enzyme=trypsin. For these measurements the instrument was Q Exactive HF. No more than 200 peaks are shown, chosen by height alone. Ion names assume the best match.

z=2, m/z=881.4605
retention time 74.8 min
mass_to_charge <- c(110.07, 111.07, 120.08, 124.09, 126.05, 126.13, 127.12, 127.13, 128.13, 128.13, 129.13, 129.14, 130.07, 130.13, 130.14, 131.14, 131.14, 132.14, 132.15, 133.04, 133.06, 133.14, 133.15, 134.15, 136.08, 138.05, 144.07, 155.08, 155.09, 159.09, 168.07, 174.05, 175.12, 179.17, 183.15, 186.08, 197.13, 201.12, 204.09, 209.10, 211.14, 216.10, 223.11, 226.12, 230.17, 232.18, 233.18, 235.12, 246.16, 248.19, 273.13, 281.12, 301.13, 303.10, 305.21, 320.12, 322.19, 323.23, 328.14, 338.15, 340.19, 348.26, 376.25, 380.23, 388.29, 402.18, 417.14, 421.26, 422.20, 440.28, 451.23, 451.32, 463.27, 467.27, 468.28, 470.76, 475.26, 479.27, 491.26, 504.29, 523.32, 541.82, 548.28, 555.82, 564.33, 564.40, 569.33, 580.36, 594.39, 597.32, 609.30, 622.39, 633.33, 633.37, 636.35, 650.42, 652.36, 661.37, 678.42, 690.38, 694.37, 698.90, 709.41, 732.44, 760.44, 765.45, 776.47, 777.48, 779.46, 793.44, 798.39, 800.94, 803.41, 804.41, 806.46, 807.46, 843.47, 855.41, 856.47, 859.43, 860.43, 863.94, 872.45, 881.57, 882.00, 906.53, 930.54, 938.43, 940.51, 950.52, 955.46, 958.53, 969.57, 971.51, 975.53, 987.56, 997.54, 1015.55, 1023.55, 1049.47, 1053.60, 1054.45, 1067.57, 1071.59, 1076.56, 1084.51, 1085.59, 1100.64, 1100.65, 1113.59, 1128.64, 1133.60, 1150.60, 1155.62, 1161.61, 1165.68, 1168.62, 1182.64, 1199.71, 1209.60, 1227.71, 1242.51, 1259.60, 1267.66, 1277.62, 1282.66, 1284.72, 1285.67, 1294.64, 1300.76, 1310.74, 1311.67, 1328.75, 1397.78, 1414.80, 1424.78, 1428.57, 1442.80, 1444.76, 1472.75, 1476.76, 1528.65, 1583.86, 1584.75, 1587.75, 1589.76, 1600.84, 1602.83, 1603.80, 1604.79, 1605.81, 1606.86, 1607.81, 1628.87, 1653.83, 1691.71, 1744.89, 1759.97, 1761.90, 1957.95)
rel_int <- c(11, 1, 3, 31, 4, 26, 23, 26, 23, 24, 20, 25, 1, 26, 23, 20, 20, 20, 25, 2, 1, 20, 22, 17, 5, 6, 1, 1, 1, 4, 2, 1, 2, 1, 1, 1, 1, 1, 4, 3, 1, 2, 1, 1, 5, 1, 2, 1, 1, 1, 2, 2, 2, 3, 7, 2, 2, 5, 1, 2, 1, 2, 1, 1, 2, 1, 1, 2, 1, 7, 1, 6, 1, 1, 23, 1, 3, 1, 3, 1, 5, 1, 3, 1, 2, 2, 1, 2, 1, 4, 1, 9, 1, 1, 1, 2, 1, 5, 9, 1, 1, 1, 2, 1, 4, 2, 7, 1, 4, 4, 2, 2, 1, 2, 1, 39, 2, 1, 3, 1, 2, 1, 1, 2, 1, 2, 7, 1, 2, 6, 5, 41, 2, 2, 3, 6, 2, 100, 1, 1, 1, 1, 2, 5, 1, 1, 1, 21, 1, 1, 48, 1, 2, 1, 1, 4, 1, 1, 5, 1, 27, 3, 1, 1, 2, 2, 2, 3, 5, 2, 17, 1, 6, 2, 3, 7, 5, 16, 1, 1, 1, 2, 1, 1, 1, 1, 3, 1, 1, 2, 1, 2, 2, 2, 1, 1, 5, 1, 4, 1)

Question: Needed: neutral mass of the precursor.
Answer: 1760.906 Da, found by subtracting 1.00728 from the m/z and multiplying the difference by 2.

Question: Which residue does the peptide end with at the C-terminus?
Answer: Aspartate (D)

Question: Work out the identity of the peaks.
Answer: 320.12: y2 +WD; 955.46: y8; 1084.51: y9 +E; 1294.64: y11 +PI; 468.28: b1 +[+304.2071]-Y; 678.42: b3 +PI; 807.46: b4 +E; 1227.71: b8; 1328.75: b9 +T; 1442.80: b10 +N; 1628.87: b11 +W; 417.14: y3-NH3; 938.43: y8-NH3; 1277.62: y11-NH3; 1310.74: b9-H2O; 1424.78: b10-H2O; 440.28: a1; 650.42: a3; 779.46: a4; 1199.71: a8; 1300.76: a9; 1414.80: a10; 872.45: parent-H2O²⁺; 1761.90: parent; 340.19: internal PIE; 402.18: internal TNW; 421.26: internal HGII; 110.07: Imm-H; 136.08: Imm-Y; 159.09: Imm-W; 305.21: intact tag; 126.13: tag reporter; 127.12: tag reporter; 127.13: tag reporter; 128.13: tag reporter; 128.13: tag reporter; 129.13: tag reporter; 129.14: tag reporter; 130.13: tag reporter; 130.14: tag reporter; 131.14: tag reporter; 131.14: tag reporter; 132.14: tag reporter; 132.15: tag reporter; 133.14: tag reporter; 133.15: tag reporter; 134.15: tag reporter; 111.07: Imm-H 13C

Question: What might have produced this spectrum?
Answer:
  [+304.2071]-YPIEHGIITNWD - firm

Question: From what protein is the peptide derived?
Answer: Actin, alpha skeletal muscle (Acta1, P68136), residues 71 to 82 (other genes whose proteins hold it: 3).

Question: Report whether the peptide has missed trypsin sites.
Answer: There are none.

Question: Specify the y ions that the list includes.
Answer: y2, y8, y9 and y11.

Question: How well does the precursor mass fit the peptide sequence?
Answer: theoretical_mz=881.4602; error=+0.4 ppm.